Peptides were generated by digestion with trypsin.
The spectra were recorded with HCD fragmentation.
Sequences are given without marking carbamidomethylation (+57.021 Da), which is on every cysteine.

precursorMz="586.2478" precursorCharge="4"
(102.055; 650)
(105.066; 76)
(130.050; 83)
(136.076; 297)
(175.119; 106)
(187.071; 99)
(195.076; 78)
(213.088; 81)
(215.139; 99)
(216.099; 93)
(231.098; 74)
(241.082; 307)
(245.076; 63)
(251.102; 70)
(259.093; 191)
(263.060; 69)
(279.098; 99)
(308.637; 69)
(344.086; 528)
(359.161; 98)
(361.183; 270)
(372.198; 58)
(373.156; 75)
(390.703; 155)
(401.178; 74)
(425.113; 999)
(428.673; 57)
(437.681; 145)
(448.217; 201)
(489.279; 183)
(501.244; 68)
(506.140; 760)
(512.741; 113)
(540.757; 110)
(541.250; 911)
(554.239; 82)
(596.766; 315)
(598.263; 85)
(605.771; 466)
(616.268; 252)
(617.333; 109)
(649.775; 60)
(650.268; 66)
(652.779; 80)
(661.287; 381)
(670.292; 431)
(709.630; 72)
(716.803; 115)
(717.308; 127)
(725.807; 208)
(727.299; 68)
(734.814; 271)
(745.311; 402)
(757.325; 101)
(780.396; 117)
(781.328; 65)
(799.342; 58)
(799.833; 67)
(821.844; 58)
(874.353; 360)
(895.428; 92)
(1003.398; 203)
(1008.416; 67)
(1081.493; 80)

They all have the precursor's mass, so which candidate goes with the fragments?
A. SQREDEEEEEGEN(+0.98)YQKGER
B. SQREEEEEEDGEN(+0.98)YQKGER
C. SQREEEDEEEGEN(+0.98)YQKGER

Best fit: A
b and y ions that find a matching peak: 26 for A, 15 for B and 21 for C.

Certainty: firm
Interpreted peaks:
* 541.250 = y9(2+)
* 102.055 = imm E
* 605.771 = y10(2+)
* 670.292 = y11(2+)
* 745.311 = b6
* 661.287 = y11-H2O(2+)
* 874.353 = b7
* 596.766 = y10-H2O(2+)
* 241.082 = internal EE-H2O
* 136.076 = imm Y
* 734.814 = y12(2+)
* 361.183 = y3
* 616.268 = b5
* 725.807 = y12-H2O(2+)
* 1003.398 = b8
* 448.217 = y7(2+)
* 259.093 = internal EE
* 489.279 = y4
* 390.703 = y6(2+)
* 437.681 = b7(2+)
* 780.396 = y6
* 512.741 = y8(2+)
* 617.333 = y5
* 175.119 = y1
* 279.098 = internal N(+0.98)Y
* 187.071 = internal EG
* 216.099 = b2
* 895.428 = y7
* 598.263 = b5-H2O
* 1081.493 = y9
* 373.156 = b6(2+)
* 231.098 = internal EE-CO
* 401.178 = internal RED
* 709.630 = y17(3+)
* 251.102 = internal N(+0.98)Y-CO
* 308.637 = b5(2+)
* 727.299 = b6-H2O
* 501.244 = b4
* 781.328 = parent(3+)
* 245.076 = internal ED
* 799.342 = y13(2+)
* 372.198 = b3
* 428.673 = b7-H2O(2+)